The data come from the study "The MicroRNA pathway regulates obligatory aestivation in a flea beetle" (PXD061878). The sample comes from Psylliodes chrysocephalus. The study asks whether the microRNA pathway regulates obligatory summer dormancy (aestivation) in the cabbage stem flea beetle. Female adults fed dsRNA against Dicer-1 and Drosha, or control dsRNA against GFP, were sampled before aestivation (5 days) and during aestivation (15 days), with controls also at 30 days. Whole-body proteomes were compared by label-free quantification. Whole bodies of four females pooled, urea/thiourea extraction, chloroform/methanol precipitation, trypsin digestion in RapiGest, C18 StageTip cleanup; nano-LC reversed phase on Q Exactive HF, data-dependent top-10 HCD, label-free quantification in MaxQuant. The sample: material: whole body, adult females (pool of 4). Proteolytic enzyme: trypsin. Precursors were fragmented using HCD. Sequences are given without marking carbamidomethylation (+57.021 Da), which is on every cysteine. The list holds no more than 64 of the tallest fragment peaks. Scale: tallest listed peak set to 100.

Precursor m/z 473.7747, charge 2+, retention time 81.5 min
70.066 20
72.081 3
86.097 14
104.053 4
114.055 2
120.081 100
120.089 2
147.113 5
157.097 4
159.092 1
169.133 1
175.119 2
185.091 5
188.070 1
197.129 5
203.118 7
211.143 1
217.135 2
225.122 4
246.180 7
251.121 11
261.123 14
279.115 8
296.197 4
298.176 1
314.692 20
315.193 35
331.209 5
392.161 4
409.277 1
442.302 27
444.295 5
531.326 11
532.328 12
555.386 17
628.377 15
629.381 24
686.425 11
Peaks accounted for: 70.066 imm. P; 72.081 imm. V; 86.097 imm. L/I; 104.053 imm. M; 114.055 b1; 120.081 imm. F; 147.113 y1; 169.133 int. PV-CO; 197.129 int. PV; 211.143 int. IP; 246.180 y2; 251.121 int. FM-CO; 261.123 b2; 279.115 int. FM; 296.197 int. PVV; 392.161 b3; 442.302 y4; 555.386 y5; 686.425 y6
Call: (+42.01)-AFMIPVVK, 0.99
Formula: C46H75N9O10S | Calculated monoisotopic mass: 945.5358 Da | Precursor mass error: -1.0 ppm | Matched intensity: 62% | Bond coverage: 6 of 7 | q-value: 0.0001 | Protein match: Uncharacterized protein (PSYICH_LOCUS3223, A0A9P0G9L6) | Protein's organism: Psylliodes chrysocephalus | Precursor neutral mass: 945.535 Da